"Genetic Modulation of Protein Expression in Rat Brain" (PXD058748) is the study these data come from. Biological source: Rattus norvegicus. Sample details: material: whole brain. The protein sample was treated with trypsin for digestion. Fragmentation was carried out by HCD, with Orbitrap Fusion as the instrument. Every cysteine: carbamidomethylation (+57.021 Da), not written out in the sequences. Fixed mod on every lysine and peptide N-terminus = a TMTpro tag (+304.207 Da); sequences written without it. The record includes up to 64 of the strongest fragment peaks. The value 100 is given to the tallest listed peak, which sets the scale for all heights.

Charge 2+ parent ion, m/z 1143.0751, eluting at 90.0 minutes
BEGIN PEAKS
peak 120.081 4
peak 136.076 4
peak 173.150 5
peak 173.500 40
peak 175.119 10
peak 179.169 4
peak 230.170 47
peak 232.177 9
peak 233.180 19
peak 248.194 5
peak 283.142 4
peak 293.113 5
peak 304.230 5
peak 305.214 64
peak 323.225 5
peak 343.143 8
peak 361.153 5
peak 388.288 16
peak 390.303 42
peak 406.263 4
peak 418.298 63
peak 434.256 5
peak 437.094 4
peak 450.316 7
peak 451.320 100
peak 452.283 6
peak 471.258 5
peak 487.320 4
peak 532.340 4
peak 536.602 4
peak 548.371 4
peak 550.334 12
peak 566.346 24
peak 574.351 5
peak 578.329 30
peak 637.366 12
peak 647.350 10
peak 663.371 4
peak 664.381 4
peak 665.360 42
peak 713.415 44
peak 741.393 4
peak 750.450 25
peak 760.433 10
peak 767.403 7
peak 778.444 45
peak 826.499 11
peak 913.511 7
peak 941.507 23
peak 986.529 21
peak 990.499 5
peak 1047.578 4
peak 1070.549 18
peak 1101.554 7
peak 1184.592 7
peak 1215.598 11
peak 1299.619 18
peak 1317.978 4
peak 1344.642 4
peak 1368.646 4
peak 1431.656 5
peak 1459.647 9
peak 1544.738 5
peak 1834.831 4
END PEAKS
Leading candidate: LCSLYENDCIFDK (confidence 99%)
Modifications: only the fixed ones | Molecular formula: C88[13C]14H159N19[15N]4O31S2 | Matched intensity: 73% | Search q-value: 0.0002 | Measured neutral mass: 2284.136 Da
Annotation:
BEGIN PEAKS
peak 120.081 4 [immonium F]
peak 136.076 4 [immonium Y]
peak 173.150 5 [unknown]
peak 173.500 40 [unknown]
peak 175.119 10 [unknown]
peak 179.169 4 [unknown]
peak 230.170 47 [unknown]
peak 232.177 9 [unknown]
peak 233.180 19 [unknown]
peak 248.194 5 [unknown]
peak 283.142 4 [unknown]
peak 293.113 5 [int(YE)]
peak 304.230 5 [unknown]
peak 305.214 64 [cleaved tag]
peak 323.225 5 [unknown]
peak 343.143 8 [int(CSL-H2O)]
peak 361.153 5 [int(CSL)]
peak 388.288 16 [unknown]
peak 390.303 42 [a1+]
peak 406.263 4 [unknown]
peak 418.298 63 [b1+]
peak 434.256 5 [unknown]
peak 437.094 4 [unknown]
peak 450.316 7 [unknown]
peak 451.320 100 [y1+]
peak 452.283 6 [unknown]
peak 471.258 5 [unknown]
peak 487.320 4 [unknown]
peak 532.340 4 [unknown]
peak 536.602 4 [unknown]
peak 548.371 4 [unknown]
peak 550.334 12 [a2+]
peak 566.346 24 [y2+]
peak 574.351 5 [unknown]
peak 578.329 30 [b2+]
peak 637.366 12 [a3+]
peak 647.350 10 [b3-H2O+]
peak 663.371 4 [unknown]
peak 664.381 4 [unknown]
peak 665.360 42 [b3+]
peak 713.415 44 [y3+]
peak 741.393 4 [unknown]
peak 750.450 25 [a4+]
peak 760.433 10 [b4-H2O+]
peak 767.403 7 [unknown]
peak 778.444 45 [b4+]
peak 826.499 11 [y4+]
peak 913.511 7 [a5+]
peak 941.507 23 [b5+]
peak 986.529 21 [y5+]
peak 990.499 5 [unknown]
peak 1047.578 4 [unknown]
peak 1070.549 18 [b6+]
peak 1101.554 7 [y6+]
peak 1184.592 7 [b7+]
peak 1215.598 11 [y7+]
peak 1299.619 18 [b8+]
peak 1317.978 4 [unknown]
peak 1344.642 4 [y8+]
peak 1368.646 4 [unknown]
peak 1431.656 5 [a9+]
peak 1459.647 9 [b9+]
peak 1544.738 5 [unknown]
peak 1834.831 4 [b12+]
END PEAKS